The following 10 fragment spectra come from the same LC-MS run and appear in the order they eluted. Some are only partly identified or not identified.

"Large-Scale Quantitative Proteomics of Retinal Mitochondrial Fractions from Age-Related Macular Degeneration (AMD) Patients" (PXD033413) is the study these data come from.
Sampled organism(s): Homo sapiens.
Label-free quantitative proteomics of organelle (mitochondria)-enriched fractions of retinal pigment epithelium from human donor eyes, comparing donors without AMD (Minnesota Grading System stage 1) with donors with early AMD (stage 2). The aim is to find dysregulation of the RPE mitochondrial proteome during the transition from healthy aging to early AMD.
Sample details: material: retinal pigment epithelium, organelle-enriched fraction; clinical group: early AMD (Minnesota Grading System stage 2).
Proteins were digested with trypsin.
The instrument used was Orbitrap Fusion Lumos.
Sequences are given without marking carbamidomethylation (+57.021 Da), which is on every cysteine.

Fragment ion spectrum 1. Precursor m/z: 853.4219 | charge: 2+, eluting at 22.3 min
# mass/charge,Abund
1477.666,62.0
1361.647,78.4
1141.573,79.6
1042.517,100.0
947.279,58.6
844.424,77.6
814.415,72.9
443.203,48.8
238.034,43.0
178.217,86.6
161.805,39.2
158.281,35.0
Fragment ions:
814.415	y7
1042.517	y9 +EV
1141.573	y10 +V
1361.647	y12 +GY
844.424	p-H2O++
Sequence: TKDGYVEVSGKHEEK
Confidence in the match: fairly high, 90%
Mods: none
Precursor mass error: -1.5 ppm
Backbone bonds with an ion: 4 of 14

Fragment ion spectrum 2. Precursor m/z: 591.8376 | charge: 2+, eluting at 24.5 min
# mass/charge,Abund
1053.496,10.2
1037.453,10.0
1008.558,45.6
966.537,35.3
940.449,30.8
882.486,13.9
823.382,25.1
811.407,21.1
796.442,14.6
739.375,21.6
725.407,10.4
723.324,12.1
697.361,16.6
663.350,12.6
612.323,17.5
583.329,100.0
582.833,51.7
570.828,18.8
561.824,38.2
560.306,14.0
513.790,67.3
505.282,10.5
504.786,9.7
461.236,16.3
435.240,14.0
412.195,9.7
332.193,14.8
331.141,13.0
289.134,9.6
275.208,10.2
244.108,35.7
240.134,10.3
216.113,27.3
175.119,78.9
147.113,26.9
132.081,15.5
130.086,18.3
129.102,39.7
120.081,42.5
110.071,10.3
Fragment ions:
175.119	y1 +R
513.790	y9++
739.375	b7
1008.558	b9 +LR
504.786	b9++
505.282	y9-NH3++
582.833	p-H2O++
583.329	p-NH3++
Sequence: RGEVPAELRR
Confidence in the match: fairly high, 90%
Mods: none
Precursor mass error: -1.9 ppm
Backbone bonds with an ion: 3 of 9

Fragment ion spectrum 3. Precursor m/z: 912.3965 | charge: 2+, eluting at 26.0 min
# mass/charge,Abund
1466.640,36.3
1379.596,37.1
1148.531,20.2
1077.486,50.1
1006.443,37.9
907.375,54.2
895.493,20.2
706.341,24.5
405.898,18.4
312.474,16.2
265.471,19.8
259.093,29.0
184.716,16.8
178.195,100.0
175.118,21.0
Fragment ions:
175.118	y1 +R
907.375	y8
1006.443	y9 +V
1077.486	y10 +A
1148.531	y11 +A
1379.596	y14 +GSS
1466.640	y15 +S
259.093	b2 +EE
Sequence: EEVSGSSAAVTENADSDR
Confidence in the match: fairly high, 90%
Mods: none
Precursor mass error: -1.8 ppm
Backbone bonds with an ion: 8 of 17

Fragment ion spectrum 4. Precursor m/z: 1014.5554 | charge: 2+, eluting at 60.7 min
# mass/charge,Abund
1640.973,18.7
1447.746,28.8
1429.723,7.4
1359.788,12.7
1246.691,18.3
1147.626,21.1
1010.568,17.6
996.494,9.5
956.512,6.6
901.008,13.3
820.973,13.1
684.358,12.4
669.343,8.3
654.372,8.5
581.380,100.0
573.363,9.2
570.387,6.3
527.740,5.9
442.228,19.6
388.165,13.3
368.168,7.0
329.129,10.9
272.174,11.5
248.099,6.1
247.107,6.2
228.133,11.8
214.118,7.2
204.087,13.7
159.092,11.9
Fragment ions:
272.174	y2 +PR
581.380	y5 +PLV
1010.568	y9
1147.626	y10 +H
1246.691	y11 +V
1359.788	y12 +I
1640.973	y15 +PAL
820.973	y15++
901.008	y16++ +C
228.133	b2 +VQ
388.165	b3 +C
669.343	b6 +PAL
1447.746	b13
956.512	y17-NH3++
1429.723	b13-H2O
329.129	int. CPA
Sequence: VQCPALIVHGEKDPLVPR
Confidence in the match: fairly high, 90%
Mods: only the fixed ones
Precursor mass error: -1.2 ppm
Backbone bonds with an ion: 8 of 17

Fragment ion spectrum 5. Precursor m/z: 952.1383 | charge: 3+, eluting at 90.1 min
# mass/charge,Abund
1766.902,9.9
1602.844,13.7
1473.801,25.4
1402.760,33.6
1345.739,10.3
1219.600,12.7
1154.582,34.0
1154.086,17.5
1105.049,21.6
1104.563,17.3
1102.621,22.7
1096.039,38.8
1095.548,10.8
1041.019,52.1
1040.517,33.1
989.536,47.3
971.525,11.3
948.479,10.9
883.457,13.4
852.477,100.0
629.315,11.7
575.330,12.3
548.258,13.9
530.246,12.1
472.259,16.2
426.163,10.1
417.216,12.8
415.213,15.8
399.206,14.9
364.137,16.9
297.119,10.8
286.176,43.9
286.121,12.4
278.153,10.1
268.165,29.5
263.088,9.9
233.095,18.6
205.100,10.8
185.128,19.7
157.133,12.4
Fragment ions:
278.153	y2 +MK
415.213	y3 +H
852.477	y7
989.536	y8 +H
1102.621	y9 +I
1345.739	y12 +GSV
1402.760	y13 +G
1473.801	y14 +A
1602.844	y15 +E
883.457	y16++ +Y
1040.517	y19++ +GQE
1154.086	y21++ +VQ
1219.600	y22++ +M
185.128	b2 +LA
286.176	b3 +T
417.216	b4 +M
548.258	b5 +M
1095.548	y20-H2O++
1096.039	y20-NH3++
268.165	b3-H2O
399.206	b4-H2O
530.246	b5-H2O
629.315	b6-H2O
157.133	a2
205.100	int. TM-CO
233.095	int. TM
263.088	int. MM
364.137	int. TMM
575.330	int. PLNLH
1041.019	y19++ isotope
1154.582	y21++ isotope
Sequence: LATMMVQGQEYEAGGSVIHPLNLHMK
Confidence in the match: high, 99%
Mods: none
Precursor mass error: -1.6 ppm
Backbone bonds with an ion: 15 of 25

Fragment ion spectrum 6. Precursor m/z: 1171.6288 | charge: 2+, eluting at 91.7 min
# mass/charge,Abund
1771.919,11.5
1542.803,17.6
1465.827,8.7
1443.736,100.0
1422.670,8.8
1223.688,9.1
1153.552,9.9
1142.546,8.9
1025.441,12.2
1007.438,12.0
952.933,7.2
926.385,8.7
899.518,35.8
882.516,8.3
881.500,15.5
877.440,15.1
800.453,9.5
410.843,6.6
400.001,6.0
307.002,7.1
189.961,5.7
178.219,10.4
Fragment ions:
877.440	y7
1443.736	y12
1542.803	y13 +V
1771.919	y15 +TK
800.453	b7
899.518	b8 +V
1465.827	b13
881.500	b8-H2O
Sequence: AKEEITKVPENLLPFAVQCR
Confidence in the match: low, 60%

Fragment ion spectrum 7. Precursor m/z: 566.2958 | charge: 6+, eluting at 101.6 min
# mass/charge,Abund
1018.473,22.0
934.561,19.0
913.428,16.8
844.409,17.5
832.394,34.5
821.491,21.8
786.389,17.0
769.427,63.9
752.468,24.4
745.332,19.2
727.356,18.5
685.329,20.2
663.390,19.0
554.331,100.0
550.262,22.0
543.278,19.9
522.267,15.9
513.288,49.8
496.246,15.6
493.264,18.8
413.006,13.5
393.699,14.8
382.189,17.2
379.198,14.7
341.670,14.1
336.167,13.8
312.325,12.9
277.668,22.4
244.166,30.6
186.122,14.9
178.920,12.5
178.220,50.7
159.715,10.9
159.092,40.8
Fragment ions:
244.166	y2 +PK
554.331	y5 +PVN
277.668	y5++
752.468	y7 +VV
663.390	y12++
769.427	y14++ +PD
513.288	y14+++
382.189	b3 +IMH
727.356	b6 +FPT
913.428	b7 +W
186.122	int. KG
550.262	int. PDTVH
159.092	W immonium
Sequence: IMHFPTWVDLKGEDSVPDTVHHVVVPVNPK
Confidence in the match: fairly high, 90%
Mods: none
Precursor mass error: -2.2 ppm
Backbone bonds with an ion: 8 of 29

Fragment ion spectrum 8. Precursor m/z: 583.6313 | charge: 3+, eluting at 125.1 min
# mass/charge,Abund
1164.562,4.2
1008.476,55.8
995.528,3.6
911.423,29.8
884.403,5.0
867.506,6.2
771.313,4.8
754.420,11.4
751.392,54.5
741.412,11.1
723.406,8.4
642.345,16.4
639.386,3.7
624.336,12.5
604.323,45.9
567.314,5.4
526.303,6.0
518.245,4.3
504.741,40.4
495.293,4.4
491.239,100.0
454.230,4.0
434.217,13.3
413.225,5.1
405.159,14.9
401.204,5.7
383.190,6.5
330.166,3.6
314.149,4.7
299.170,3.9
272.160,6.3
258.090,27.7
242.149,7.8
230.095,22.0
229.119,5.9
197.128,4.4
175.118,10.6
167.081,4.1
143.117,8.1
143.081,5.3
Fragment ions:
175.118	y1 +R
434.217	y4 +GMA
491.239	y5 +G
604.323	y6 +L
751.392	y7 +F
911.423	y8 +C
1008.476	y9 +P
504.741	y9++
1164.562	y11 +GV
143.081	b2 +AA
242.149	b3 +V
642.345	b7
741.412	b8 +V
454.230	b5-H2O
567.314	b6-H2O
624.336	b7-H2O
723.406	b8-H2O
197.128	int. VP
229.119	int. VE
230.095	int. PC-CO
258.090	int. PC
272.160	int. TLG
330.166	int. VET
401.204	int. AVET
405.159	int. PCF
518.245	int. PCFL
Sequence: AAVETLGVPCFLGGMAR
Confidence in the match: high, 99%
Mods: only the fixed ones
Precursor mass error: -1.6 ppm
Backbone bonds with an ion: 11 of 16

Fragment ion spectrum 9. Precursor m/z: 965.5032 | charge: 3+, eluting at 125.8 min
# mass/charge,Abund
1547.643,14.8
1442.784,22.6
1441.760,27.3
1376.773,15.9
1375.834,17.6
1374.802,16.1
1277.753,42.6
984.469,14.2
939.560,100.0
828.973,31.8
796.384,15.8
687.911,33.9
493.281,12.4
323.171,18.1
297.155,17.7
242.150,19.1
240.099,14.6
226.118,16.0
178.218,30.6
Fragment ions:
939.560	y8
1277.753	y11 +PQL
1374.802	y12 +P
687.911	y12++
828.973	y16++
796.384	b7
240.099	b2-H2O
226.118	int. PQ
242.150	int. QL
297.155	int. PAQ
323.171	int. PPQ
Sequence: EQEPAQLNGAAEPGAGPPQLPEALLLQR
Confidence in the match: low, 60%

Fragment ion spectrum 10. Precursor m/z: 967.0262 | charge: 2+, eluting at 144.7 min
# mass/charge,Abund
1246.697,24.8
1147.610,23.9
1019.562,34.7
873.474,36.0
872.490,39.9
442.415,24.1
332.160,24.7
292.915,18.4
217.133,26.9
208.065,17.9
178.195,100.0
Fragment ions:
872.490	y7
1019.562	y8 +F
1147.610	y9 +Q
1246.697	y10 +V
332.160	int. PFS
Sequence: EIPFSLVQFPLWESLK
Confidence in the match: fairly high, 90%
Mods: none
Precursor mass error: -1.0 ppm
Backbone bonds with an ion: 4 of 15